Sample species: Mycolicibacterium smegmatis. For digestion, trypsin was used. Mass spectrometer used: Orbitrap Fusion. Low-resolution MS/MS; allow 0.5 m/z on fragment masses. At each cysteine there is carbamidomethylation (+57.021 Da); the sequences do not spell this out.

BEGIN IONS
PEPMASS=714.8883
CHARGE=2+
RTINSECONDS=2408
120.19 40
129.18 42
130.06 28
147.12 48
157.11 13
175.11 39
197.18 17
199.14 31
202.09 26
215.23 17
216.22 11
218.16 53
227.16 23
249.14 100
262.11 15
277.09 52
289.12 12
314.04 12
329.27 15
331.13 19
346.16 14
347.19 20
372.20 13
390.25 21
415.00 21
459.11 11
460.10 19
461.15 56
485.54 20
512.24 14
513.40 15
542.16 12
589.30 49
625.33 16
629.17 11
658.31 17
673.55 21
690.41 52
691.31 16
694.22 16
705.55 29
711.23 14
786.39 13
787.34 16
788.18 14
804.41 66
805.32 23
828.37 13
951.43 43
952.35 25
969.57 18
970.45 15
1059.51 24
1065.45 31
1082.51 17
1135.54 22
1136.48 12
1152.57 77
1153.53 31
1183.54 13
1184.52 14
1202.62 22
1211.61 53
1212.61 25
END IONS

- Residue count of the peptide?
  Residue count: 12.

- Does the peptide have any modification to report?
  None.

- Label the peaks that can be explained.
  147.12 y(1) +K | 218.16 y(2) +A | 347.19 y(3) +E | 589.30 y(5) +EL | 1202.62 y(10) | 658.31 y(11)(2+) +L | 227.16 b(2) +LL | 969.57 b(8) | 1082.51 b(9) +L | 1211.61 b(10) +E | 129.18 y(1)-18 | 951.43 b(8)-18 | 199.14 a(2) | 952.35 b(8)-18+i | 1212.61 b(10)+i

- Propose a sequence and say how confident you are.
    LLEQAREELEAK, probability 98%

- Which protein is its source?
  Polyketide synthase PKS13 (pks13, I7FMV0), residues 619 to 630; number of other genes with the same peptide: 1.

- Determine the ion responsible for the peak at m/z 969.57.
  m/z 969.57 corresponds to b(8), i.e. the first 8 residues (LLEQAREE), charge 1+.

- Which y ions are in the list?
  y1, y2, y3, y5, y10 and y11.